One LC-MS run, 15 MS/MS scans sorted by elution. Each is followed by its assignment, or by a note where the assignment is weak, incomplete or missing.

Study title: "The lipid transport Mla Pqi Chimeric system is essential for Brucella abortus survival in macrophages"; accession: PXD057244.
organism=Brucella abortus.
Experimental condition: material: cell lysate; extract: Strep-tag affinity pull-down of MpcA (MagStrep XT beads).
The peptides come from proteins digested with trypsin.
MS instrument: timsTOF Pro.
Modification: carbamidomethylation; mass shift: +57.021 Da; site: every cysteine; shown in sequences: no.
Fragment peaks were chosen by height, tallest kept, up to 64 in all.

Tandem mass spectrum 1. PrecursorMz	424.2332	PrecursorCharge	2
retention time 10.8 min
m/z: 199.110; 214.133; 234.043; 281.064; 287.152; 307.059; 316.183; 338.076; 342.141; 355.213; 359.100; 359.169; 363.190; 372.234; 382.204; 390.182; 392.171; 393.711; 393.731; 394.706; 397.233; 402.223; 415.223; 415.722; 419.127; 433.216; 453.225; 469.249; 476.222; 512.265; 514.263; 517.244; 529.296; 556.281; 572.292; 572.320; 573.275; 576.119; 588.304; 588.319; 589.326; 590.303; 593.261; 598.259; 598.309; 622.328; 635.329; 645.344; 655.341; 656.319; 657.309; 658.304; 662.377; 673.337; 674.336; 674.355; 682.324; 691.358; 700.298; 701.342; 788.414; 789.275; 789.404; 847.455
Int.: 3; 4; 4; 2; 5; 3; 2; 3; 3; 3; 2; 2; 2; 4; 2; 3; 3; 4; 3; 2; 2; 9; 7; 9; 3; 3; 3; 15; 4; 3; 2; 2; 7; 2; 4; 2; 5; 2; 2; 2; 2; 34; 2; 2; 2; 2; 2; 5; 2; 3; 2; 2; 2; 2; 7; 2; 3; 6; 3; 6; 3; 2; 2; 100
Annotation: no assignments
Likeliest peptide: unknown

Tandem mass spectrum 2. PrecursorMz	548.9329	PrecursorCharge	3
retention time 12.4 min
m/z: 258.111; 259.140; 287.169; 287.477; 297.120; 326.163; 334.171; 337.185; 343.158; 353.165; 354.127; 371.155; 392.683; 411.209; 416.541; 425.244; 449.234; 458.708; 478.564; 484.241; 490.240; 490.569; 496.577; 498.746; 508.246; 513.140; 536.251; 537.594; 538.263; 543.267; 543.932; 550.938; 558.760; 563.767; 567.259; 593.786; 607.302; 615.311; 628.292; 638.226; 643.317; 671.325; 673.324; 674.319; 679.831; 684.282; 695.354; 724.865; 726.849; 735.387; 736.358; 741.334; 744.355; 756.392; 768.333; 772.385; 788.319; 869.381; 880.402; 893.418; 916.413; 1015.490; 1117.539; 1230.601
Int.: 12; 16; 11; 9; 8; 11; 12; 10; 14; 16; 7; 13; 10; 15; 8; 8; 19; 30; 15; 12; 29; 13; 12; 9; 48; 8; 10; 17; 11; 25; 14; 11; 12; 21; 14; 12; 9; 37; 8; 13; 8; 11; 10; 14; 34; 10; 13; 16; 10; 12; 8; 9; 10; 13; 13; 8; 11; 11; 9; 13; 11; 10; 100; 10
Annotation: no assignments
Likeliest peptide: unassigned

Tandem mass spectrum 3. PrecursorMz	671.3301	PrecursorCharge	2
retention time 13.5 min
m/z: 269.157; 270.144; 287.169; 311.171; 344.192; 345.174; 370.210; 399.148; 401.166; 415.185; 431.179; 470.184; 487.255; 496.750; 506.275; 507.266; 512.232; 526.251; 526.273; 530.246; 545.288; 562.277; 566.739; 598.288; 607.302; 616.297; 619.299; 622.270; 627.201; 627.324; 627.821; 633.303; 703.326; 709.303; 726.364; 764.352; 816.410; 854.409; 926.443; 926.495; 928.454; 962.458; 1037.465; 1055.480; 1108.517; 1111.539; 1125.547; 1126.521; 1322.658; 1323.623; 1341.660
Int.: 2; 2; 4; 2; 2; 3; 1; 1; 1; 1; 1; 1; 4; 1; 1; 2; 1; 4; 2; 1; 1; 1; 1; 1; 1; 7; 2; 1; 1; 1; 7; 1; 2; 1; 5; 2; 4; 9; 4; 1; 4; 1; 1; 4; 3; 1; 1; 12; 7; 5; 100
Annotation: no assignments
Likeliest peptide: unassigned
Some peaks fit a peptide that may have been co-isolated: SKAEAESLYQSK/2 at m/z 670.84, with b3+ 287.169, b6+ 616.297, b7+ 703.326, b8+ 816.410, y10+ 1125.547

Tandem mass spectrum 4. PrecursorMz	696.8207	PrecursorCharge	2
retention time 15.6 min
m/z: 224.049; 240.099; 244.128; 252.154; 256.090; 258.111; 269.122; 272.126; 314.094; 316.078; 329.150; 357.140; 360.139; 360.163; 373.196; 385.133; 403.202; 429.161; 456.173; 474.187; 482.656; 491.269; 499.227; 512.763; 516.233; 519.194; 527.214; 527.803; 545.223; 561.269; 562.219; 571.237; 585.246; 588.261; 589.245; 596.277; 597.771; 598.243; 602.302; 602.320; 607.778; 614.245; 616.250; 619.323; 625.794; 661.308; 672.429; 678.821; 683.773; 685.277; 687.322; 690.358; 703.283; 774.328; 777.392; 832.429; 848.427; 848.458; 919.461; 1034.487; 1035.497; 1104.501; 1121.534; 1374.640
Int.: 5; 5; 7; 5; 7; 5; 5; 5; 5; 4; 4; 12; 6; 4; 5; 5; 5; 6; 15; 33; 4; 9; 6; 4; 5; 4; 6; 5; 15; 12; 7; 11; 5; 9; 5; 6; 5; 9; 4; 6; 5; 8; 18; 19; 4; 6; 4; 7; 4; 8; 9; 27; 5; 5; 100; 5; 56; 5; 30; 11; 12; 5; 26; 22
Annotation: no assignments
Likeliest peptide: unknown

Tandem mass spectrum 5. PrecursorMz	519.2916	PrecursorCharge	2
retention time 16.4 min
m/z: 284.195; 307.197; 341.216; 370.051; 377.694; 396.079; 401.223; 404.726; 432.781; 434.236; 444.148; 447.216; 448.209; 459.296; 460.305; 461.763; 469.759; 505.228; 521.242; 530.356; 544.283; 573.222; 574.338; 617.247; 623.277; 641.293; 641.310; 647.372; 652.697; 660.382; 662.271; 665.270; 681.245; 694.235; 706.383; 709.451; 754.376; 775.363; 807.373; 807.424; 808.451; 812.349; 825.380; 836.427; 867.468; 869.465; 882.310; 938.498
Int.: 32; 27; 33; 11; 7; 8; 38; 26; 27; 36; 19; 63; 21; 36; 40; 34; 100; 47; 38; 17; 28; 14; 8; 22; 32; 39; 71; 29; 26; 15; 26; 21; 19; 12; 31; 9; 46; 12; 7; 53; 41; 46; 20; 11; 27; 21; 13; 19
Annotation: no assignments
Likeliest peptide: not identified

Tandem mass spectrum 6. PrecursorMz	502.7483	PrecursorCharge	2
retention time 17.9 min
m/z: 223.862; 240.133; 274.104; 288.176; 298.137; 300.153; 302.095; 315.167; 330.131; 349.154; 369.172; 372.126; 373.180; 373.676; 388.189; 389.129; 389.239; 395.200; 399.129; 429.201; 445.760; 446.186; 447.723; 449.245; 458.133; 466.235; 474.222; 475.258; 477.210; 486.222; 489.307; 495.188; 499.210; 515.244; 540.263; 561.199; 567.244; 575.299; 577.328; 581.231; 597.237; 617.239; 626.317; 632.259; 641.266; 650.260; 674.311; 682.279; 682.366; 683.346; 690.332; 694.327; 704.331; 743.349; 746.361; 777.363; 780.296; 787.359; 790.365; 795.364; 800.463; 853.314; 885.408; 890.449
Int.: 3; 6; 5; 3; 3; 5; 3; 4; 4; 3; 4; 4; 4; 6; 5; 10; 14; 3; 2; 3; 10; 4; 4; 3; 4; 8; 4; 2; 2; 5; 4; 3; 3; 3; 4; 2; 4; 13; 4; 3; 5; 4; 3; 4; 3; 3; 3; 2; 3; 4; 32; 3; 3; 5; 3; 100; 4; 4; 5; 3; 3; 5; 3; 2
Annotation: no assignments
Likeliest peptide: none found

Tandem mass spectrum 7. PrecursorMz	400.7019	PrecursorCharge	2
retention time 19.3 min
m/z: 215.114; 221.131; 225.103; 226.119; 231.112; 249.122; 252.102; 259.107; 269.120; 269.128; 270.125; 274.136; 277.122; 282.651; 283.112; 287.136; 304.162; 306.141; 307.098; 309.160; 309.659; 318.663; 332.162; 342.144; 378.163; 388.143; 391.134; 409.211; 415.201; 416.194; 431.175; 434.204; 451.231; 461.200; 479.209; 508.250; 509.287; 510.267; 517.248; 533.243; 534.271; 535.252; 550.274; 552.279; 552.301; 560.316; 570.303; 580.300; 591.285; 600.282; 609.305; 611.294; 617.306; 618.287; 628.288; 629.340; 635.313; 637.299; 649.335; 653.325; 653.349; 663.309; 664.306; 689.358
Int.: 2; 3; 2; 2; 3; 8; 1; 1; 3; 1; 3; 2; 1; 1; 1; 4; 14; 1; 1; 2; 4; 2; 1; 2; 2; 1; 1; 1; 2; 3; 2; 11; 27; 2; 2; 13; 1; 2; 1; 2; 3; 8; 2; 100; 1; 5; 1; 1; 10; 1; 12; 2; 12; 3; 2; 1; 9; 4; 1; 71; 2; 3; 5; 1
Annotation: no assignments
Likeliest peptide: not identified

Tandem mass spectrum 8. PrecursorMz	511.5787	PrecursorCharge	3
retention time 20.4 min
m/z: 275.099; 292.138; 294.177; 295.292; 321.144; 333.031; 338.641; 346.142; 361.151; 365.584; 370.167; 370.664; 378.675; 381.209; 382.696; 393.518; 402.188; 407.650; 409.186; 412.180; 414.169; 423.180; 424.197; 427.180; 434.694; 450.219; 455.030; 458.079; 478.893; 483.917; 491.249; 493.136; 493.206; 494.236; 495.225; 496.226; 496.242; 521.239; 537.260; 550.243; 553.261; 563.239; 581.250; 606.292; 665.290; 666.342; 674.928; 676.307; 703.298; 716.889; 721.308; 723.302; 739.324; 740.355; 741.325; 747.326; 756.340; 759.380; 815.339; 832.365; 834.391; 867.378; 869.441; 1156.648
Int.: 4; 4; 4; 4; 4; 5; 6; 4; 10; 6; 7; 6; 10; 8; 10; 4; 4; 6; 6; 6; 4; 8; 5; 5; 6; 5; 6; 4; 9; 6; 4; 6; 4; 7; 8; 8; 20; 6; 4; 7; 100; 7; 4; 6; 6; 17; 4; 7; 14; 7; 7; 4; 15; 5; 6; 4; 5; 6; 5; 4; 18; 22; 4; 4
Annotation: no assignments
Likeliest peptide: unassigned
Some peaks fit a peptide that may have been co-isolated: GPHMASTGQIGNSFK/3 at m/z 511.25, with b3+ 292.138, b4+ 423.180, b6+ 581.250, b8+ 739.324, b9+ 867.378

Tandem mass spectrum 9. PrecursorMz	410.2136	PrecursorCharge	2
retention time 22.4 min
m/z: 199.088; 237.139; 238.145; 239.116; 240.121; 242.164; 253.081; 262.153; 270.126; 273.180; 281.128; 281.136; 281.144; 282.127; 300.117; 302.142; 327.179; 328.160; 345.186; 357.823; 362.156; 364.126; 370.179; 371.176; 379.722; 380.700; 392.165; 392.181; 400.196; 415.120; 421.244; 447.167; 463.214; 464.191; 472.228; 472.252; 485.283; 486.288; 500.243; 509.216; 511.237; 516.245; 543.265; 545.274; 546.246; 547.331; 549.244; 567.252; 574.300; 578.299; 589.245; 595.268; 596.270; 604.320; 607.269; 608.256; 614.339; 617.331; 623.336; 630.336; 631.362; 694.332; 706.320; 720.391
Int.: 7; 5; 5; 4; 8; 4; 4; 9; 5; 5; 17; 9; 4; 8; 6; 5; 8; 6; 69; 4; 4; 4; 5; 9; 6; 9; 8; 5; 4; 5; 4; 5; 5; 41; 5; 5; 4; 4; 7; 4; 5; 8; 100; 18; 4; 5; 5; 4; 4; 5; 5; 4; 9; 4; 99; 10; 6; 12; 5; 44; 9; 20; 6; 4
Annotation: no assignments
Likeliest peptide: not identified

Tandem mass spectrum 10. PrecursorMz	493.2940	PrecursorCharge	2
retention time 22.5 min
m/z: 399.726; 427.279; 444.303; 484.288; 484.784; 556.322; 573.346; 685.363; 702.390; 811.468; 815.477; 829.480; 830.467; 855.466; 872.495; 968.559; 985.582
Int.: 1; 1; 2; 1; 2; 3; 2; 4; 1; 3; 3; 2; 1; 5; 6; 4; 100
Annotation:
  399.726 y6-NH3++
  427.279 y3-NH3+
  444.303 y3+
  484.288 p-H2O++
  484.784 p-NH3++
  556.322 y4-NH3+
  573.346 y4+
  685.363 y5-NH3+
  702.390 y5+
  811.468 b7+
  815.477 y6+
  855.466 y7-NH3+
  872.495 y7+
  985.582 p+
Likeliest peptide: LGLEEIRR
P(correct): 99%

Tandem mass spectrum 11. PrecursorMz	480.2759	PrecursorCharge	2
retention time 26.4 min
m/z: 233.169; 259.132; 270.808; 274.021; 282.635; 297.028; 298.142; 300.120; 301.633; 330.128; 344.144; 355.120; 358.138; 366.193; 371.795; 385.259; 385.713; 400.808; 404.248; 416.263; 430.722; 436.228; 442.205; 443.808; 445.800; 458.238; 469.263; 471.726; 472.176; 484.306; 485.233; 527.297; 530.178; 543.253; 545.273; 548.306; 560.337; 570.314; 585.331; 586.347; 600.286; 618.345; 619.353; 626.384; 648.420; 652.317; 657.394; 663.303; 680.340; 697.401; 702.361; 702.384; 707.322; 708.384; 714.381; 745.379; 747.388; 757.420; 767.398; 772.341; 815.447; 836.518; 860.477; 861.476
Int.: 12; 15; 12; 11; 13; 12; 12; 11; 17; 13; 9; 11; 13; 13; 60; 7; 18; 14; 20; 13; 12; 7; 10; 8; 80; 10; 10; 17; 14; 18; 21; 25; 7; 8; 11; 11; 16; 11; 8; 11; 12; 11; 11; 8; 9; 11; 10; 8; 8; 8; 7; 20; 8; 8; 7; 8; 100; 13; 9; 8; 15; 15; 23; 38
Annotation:
  404.248 y4+
  618.345 y6+
  747.388 y7+
  860.477 y8+
Likeliest peptide: VIEDVLSGK
P(correct): 80%
Next best: another sequence or form (confidence 20%)

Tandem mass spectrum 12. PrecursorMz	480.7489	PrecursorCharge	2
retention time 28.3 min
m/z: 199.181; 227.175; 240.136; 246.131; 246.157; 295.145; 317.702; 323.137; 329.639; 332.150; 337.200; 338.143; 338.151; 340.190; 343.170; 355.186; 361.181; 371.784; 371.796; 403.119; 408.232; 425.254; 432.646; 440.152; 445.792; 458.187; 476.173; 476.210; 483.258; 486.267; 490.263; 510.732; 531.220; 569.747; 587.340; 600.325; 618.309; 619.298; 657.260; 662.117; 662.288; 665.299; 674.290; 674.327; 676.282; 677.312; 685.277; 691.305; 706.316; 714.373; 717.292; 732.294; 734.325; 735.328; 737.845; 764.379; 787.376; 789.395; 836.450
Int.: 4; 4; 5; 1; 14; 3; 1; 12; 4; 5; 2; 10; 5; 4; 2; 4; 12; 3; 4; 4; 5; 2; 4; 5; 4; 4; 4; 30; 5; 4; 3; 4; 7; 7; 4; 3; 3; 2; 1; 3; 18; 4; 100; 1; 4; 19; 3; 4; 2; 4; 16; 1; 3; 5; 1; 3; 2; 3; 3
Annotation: no assignments
Likeliest peptide: no reliable match

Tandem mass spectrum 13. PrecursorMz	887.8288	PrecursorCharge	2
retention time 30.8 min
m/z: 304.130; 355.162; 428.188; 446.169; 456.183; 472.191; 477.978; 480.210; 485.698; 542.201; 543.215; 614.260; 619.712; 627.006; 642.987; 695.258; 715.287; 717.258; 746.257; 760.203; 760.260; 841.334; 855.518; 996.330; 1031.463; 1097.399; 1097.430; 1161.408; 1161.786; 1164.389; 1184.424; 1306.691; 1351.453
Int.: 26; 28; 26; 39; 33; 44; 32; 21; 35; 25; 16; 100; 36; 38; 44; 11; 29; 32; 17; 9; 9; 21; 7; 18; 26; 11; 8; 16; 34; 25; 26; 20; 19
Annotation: no assignments
Likeliest peptide: unidentified

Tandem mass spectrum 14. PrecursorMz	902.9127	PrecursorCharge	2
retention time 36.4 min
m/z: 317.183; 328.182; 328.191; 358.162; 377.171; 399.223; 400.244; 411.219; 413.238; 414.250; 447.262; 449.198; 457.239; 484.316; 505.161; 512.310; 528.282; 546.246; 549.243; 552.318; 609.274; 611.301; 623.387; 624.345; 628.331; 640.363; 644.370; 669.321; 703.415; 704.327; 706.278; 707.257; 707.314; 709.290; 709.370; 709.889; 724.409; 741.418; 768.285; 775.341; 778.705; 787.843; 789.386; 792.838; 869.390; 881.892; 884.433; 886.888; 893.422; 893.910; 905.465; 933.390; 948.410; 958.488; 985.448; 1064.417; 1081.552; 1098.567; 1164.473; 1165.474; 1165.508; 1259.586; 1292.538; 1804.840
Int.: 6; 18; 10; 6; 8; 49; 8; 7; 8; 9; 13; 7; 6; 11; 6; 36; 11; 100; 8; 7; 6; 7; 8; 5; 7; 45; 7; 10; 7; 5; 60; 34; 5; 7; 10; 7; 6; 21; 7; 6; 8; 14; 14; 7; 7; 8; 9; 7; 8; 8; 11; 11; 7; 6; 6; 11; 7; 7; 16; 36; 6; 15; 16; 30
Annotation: no assignments
Likeliest peptide: not identified
Some peaks fit a peptide that may have been co-isolated: VLDALQTDELCPCNR/2 at m/z 902.42, with b4+ 399.223, b5+ 512.310, y4+ 546.246, b6+ 640.363, y5+ 706.278, b7+ 741.418, b10+ 1098.567, y9+ 1164.473, y10+ 1292.538

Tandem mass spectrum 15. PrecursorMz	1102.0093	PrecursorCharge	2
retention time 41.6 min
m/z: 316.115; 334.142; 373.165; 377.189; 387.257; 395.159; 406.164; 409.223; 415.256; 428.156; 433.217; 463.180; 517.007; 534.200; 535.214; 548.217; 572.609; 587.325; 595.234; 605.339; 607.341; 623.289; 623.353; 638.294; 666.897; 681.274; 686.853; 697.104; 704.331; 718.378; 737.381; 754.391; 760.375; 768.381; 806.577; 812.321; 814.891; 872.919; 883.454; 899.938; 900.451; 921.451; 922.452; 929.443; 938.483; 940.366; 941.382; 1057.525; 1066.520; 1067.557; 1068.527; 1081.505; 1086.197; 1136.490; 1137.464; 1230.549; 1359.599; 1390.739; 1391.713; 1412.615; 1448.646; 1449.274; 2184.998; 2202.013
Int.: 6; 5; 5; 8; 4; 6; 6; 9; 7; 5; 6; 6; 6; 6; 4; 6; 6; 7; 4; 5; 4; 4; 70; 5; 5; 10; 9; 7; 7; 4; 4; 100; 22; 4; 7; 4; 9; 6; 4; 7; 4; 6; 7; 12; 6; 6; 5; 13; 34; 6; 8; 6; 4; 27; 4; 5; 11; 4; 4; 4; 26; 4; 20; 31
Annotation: no assignments
Likeliest peptide: unknown
Some peaks fit a peptide that may have been co-isolated: HAISTIMPSQPVQMFEGEEA/2 at m/z 1101.51, with b4+ 409.223, b6+ 623.353, y6+ 681.274, b7+ 754.391, y8+ 940.366, y10+ 1136.490